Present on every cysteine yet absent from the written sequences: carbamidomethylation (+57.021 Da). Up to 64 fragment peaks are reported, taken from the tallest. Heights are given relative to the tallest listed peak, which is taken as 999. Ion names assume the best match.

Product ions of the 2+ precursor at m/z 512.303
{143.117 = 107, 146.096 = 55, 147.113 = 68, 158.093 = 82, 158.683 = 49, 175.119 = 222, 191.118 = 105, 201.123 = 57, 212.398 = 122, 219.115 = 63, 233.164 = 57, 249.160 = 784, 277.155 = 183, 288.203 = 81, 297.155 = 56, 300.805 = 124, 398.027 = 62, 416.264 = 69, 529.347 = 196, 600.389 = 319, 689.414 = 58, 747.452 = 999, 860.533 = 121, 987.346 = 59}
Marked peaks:
747.452: y6
249.160: a2
600.389: y5
175.119: y1
529.347: y4
277.155: b2
860.533: y7
191.118: internal FA-CO
158.093: y1-NH3
288.203: y2
416.264: y3
219.115: internal FA
Best match: YLFALQLR
Match probability: 0.99
Monoisotopic mass: 1022.5913 Da | Bond coverage: 7 of 7 | Protein: FERM, ARHGEF and pleckstrin domain-containing protein 2 (Farp2, D3ZFK8) | Neutral mass: 1022.591 Da

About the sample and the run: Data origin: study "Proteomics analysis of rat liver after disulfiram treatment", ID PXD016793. Species: Rattus norvegicus. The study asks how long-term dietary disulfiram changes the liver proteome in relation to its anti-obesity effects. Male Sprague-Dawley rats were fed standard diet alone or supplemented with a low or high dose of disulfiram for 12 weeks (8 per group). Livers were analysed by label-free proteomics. Sample details: strain: Sprague-Dawley; material: liver; treatment: none (standard diet alone); dose: 0 mg/kg body weight; medium: standard diet; time: 12 weeks. The digestion used trypsin. Mass spectrometer: Q Exactive. Fragmentation method: HCD.